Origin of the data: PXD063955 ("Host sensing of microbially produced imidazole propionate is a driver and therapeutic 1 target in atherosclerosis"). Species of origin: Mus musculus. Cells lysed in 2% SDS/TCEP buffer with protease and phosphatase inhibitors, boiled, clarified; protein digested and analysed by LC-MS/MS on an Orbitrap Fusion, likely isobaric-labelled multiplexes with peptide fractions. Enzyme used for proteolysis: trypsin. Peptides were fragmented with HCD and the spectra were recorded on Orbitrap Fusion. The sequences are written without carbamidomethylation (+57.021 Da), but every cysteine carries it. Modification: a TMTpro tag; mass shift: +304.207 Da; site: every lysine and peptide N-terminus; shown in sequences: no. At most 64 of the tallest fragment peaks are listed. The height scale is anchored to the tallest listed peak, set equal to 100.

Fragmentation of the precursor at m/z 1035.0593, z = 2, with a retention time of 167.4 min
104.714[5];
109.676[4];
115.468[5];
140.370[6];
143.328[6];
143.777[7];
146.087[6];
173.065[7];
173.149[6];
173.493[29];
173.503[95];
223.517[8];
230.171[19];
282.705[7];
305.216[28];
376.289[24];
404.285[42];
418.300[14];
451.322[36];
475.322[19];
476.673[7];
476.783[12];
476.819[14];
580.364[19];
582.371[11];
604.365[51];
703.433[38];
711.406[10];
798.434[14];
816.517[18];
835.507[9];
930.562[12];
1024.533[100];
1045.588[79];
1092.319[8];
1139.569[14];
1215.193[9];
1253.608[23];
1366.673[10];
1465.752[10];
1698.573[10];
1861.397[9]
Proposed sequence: VAEVLNDPESMEK
Confidence: 0.99
Chemical formula: C77[13C]14H151N17[15N]4O30S
Mass error: +1.6 ppm
Share of listed intensity explained: 63%
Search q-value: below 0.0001
Protein: Kinesin light chain 1 (Klc1, O88447)
Measured neutral mass: 2068.104 Da
Fragment matches:
104.714[5] (?);
109.676[4] (?);
115.468[5] (?);
140.370[6] (?);
143.328[6] (?);
143.777[7] (?);
146.087[6] (?);
173.065[7] (?);
173.149[6] (?);
173.493[29] (?);
173.503[95] (?);
223.517[8] (?);
230.171[19] (?);
282.705[7] (?);
305.216[28] (cleaved tag);
376.289[24] (a1);
404.285[42] (b1);
418.300[14] (?);
451.322[36] (y1);
475.322[19] (b2);
476.673[7] (?);
476.783[12] (?);
476.819[14] (?);
580.364[19] (y2);
582.371[11] (?);
604.365[51] (b3);
703.433[38] (b4);
711.406[10] (y3);
798.434[14] (y4);
816.517[18] (b5);
835.507[9] (?);
930.562[12] (b6);
1024.533[100] (y6);
1045.588[79] (b7);
1092.319[8] (?);
1139.569[14] (y7);
1215.193[9] (?);
1253.608[23] (y8);
1366.673[10] (?);
1465.752[10] (y10);
1698.573[10] (?);
1861.397[9] (?)